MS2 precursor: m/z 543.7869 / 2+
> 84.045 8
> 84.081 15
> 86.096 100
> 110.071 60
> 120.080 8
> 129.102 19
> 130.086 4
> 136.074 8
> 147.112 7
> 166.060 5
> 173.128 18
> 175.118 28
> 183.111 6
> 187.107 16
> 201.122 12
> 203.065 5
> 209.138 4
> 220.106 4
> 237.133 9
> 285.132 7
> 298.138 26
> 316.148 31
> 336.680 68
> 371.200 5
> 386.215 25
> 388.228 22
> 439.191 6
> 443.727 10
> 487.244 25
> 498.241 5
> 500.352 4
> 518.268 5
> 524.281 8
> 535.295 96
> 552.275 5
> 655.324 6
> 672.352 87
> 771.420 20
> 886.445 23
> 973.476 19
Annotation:
147.112	y1 +K
672.352	y6
336.680	y6++
771.420	y7 +V
386.215	y7++
886.445	y8 +D
443.727	y8++
201.122	b2 +TV
316.148	b3 +D
129.102	y1-H2O
130.086	y1-NH3
655.324	y6-NH3
183.111	b2-H2O
298.138	b3-H2O
173.128	a2
84.045	immonium E-H2O
84.081	immonium K-NH3
Match: TVDVTPETPK (probable)
Modifications: none
Monoisotopic mass: 1085.5605 Da
Error: -1.1 ppm
Measured neutral mass: 1085.559 Da
Order not shown by the fragments: T1-V2, T5-P9

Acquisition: For digestion, trypsin was used.